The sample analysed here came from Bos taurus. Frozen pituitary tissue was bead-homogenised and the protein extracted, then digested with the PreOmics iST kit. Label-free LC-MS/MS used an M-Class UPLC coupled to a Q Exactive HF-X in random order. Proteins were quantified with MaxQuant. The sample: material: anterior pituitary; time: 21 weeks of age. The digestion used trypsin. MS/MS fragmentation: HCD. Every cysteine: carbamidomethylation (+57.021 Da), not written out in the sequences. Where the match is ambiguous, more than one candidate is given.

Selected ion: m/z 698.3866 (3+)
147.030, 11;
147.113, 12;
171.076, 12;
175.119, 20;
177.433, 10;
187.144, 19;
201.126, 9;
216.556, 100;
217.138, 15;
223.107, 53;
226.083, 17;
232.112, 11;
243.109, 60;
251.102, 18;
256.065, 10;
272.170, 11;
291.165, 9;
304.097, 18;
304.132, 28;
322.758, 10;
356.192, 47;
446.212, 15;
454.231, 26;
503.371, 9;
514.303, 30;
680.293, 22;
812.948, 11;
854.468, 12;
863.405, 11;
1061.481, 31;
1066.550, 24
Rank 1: NQLLQKEPDLRLENVQR - 90%
Elemental formula: C89H153N29O29 | Calculated mass: 2092.1389 Da | Error: -0.4 ppm | Bond coverage: 6 of 16 | Protein: Secretogranin-2 (SCG2, P20616) | Protein positions: 33-49
What each peak is: 175.119: y1, 226.083: b2-NH3, 243.109: b2, 356.192: b3, 514.303: y8++, 812.948: y13++, 854.468: b7, 1066.550: b9